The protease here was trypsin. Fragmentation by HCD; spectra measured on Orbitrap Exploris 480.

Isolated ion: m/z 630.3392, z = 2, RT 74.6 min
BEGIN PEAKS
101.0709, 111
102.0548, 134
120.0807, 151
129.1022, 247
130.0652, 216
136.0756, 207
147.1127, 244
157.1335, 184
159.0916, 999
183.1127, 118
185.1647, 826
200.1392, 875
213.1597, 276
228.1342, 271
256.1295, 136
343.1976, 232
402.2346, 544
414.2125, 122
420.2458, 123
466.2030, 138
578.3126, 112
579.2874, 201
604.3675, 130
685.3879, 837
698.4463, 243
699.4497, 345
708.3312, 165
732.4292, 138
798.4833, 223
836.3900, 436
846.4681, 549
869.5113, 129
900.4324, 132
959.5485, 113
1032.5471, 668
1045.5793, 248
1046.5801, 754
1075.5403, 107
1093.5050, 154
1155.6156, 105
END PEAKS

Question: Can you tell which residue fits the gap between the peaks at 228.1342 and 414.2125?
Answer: Spacing 186.0783 -> tryptophan (W), residue mass 186.0793.

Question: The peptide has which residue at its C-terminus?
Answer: K = lysine.

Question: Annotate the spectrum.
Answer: Imm-Q = 101.07; y1-18 = 129.10; y1 = 147.11; Imm-W = 159.09; a2 = 200.14; b2 = 228.13; y4-18 = 402.23; b3 = 414.21; y4 = 420.25; y6 = 604.37; y7 = 732.43; y8 = 846.47; y9 = 1032.55

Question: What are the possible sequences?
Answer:
- NLWNQALSSVK | almost certain
Further peaks fit a co-eluting peptide: GHEAAIEQWALPSVPASK, 3+, precursor 630.99. Ions: b5 = 466.20; b6 = 579.29; y7 = 685.39; b7 = 708.33; b8 = 836.39; y9 = 869.51; b10 = 1093.51